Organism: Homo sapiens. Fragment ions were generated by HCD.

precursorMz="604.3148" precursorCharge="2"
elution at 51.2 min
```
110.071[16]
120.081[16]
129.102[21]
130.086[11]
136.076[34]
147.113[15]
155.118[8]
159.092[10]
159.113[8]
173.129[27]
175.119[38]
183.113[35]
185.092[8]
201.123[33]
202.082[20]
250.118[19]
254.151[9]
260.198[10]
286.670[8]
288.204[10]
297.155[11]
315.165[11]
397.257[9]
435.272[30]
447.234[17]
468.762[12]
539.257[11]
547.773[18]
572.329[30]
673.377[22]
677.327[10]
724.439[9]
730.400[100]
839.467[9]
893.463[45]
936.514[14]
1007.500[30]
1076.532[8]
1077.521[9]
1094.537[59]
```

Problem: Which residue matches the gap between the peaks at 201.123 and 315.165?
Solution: Delta = 114.042; match: asparagine (N) (residue mass 114.043).

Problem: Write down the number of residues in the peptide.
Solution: 10 residues.

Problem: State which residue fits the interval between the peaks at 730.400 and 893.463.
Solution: The spacing of 163.063 matches tyrosine (Y), whose residue mass is 163.063.

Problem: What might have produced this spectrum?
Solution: ISNYGTHFIR
Estimated probability: 99%

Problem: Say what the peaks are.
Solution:
175.119 → y(1)
288.204 → y(2)
435.272 → y(3)
572.329 → y(4)
673.377 → y(5)
730.400 → y(6)
893.463 → y(7)
447.234 → y(7)++
1007.500 → y(8)
1094.537 → y(9)
547.773 → y(9)++
201.123 → b(2)
315.165 → b(3)
1076.532 → y(9)-H2O
1077.521 → y(9)-NH3
539.257 → y(9)-NH3++
183.113 → b(2)-H2O
297.155 → b(3)-H2O
173.129 → a(2)
202.082 → internal SN
110.071 → imm. H
120.081 → imm. F
136.076 → imm. Y

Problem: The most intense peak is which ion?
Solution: m/z: 730.400 | Ion: y(6) | Description: the last 6 residues (GTHFIR), charge 1+

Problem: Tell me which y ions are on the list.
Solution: y1, y2, y3, y4, y5, y6, y7, y8 and y9.

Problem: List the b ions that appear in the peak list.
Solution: b2 and b3.

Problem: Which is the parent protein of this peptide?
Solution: Perforin-1 (PRF1, P14222), residues 216 to 225.